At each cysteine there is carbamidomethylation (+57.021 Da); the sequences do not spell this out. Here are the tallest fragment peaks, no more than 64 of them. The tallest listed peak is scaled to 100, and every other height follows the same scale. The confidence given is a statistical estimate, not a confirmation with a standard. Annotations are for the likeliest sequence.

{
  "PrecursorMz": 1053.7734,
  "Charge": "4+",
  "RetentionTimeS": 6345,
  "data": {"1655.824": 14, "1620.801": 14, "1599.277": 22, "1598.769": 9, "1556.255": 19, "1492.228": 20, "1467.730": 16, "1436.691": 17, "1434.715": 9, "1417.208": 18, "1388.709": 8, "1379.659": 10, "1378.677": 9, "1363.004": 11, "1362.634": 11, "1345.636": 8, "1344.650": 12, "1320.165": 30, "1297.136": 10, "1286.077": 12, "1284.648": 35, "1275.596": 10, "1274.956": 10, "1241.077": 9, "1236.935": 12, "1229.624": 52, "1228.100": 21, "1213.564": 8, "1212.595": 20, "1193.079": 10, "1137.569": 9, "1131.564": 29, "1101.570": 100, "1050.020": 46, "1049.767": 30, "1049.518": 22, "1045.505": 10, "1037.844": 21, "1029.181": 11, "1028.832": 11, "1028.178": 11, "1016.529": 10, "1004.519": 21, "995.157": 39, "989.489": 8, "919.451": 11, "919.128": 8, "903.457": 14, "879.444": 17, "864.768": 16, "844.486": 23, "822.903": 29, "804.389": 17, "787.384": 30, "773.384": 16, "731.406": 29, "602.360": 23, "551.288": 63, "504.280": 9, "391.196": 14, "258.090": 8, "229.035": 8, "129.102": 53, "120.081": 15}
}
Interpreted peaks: 602.360 [y5], 731.406 [y6], 844.486 [y7], 1004.519 [y8], 1101.570 [y9], 551.288 [y9²⁺], 1229.624 [y10], 1344.650 [y11], 1620.801 [y13], 1228.100 [y20²⁺], 1284.648 [y21²⁺], 1320.165 [y22²⁺], 1388.709 [y23²⁺], 1417.208 [y24²⁺], 1467.730 [y25²⁺], 1598.769 [y27²⁺], 1236.935 [y32³⁺], 391.196 [b3], 504.280 [b4], 804.389 [b7], 903.457 [b8], 1016.529 [b9], 1131.564 [b10], 1436.691 [b13], 787.384 [b14²⁺], 822.903 [b15²⁺], 879.444 [b16²⁺], 864.768 [b23³⁺], 919.128 [b24³⁺], 1434.715 [b25²⁺], 1492.228 [b26²⁺], 995.157 [b26³⁺], 1556.255 [b27²⁺], 1037.844 [b27³⁺], 1212.595 [y10-NH3], 1045.505 [y17-H2O²⁺], 1049.518 [p-NH3⁴⁺], 258.090 [int(PC)], 120.081 [F immonium], 1049.767 [p-NH3⁴⁺ iso1], 1050.020 [p-NH3⁴⁺ iso2], 1599.277 [y27²⁺ iso1]
Likeliest peptide: KFDLGQDVIDFTGHALALYRTDDYLDQPCLETVNRI
Match confidence: very strong
Modifications: only the fixed ones
Chemical formula: C187H287N49O60S
Monoisotopic mass: 4211.0634 Da
Precursor error: +0.3 ppm
Explained intensity: 78%
Bond coverage: 21 of 35
Stretches of unproven order: K1-D3, G5-D7, A17-D23, T32-I36

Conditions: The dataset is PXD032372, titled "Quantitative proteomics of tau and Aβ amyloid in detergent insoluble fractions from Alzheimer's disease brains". organism=Homo sapiens. Sample details: material: frontal cortex; clinical group: Alzheimer's disease. Proteins were digested with Lys-N. Acquired on Orbitrap Eclipse with HCD.